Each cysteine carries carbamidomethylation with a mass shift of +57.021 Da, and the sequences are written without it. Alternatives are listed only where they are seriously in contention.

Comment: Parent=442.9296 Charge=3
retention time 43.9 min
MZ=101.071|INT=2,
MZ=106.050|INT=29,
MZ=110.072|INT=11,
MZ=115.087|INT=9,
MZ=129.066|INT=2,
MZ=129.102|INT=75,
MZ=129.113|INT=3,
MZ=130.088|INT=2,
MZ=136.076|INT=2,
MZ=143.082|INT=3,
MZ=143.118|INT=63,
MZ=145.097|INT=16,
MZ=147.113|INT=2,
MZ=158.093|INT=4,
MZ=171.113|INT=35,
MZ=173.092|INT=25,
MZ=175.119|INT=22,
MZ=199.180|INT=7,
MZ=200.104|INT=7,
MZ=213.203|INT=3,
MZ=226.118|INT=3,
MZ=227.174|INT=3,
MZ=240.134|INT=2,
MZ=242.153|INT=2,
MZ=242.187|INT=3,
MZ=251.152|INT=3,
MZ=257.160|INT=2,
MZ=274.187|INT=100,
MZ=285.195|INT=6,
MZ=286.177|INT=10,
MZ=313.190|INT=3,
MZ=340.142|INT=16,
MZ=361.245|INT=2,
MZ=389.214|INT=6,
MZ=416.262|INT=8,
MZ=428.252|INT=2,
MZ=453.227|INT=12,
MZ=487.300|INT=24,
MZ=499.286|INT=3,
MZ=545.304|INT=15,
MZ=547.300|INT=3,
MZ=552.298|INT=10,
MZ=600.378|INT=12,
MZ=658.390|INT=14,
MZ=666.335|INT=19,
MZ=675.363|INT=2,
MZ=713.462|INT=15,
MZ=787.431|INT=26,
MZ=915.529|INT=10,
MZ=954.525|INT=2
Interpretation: VAAGLKELGVDVR
ID confidence: 0.99
Chemical formula: C58H103N17O18; Theoretical neutral mass: 1325.7667 Da; Error: +0.2 ppm; Bond coverage: 9 of 12
Explained peaks:
int AG-CO: 101.07
int AA-CO: 115.09
int AG: 129.07
Imm-R: 129.11
int AA: 143.08
a2: 143.12
y1-NH3: 158.09
b2: 171.11
y1: 175.12
int AAG: 200.10
b3: 242.15
int LK: 242.19
y2-NH3: 257.16
y2: 274.19
y3: 389.21
int GLKE: 428.25
y5: 545.30
y6: 658.39
y7: 787.43
y8: 915.53

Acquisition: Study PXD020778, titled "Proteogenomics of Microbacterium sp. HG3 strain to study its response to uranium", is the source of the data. The sample under study is from Microbacterium sp. Experimental condition: strain: HG3. The enzyme used for digestion was trypsin. Acquisition instrument: Q Exactive HF.